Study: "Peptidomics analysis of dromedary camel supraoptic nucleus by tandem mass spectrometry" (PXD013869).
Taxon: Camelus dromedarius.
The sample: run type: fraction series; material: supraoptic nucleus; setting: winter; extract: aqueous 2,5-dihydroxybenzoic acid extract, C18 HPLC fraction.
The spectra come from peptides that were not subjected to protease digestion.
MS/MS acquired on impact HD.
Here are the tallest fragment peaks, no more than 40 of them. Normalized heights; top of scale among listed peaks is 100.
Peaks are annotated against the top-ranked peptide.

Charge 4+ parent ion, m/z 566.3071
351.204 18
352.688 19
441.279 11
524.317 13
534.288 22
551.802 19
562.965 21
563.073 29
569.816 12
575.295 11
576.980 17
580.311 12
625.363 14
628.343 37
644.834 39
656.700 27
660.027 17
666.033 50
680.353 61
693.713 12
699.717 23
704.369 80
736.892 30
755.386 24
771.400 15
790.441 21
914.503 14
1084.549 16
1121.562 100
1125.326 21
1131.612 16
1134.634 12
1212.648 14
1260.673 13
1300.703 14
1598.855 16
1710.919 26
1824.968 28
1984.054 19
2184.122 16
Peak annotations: 534.288 = y5; 790.441 = y7 +KQ; 441.279 = b5; 551.802 = b10 2+; 580.311 = b11 2+ +G; 644.834 = b12 2+ +E; 680.353 = b13 2+ +A; 736.892 = b14 2+ +I; 576.980 = b16 3+ +KQ; 628.343 = b18 3+ +PG; 666.033 = b19 3+ +I; 699.717 = b20 3+ +T; 1710.919 = b16-H2O; 1131.612 = p 2+
Interpretation: GGVKVERQTFGEAIKQPGITF - high, 90%
PTMs: none
Monoisotopic mass: 2261.2168 Da
Bond coverage: 10 of 20
Protein: Cathepsin D (Cadr_000030493, A0A5N4BY99)
Taxon: Camelus dromedarius
Neutral mass: 2261.199 Da
Order not fixed by the main ion series: G1-V5, E6-F10, K15-Q16, P17-G18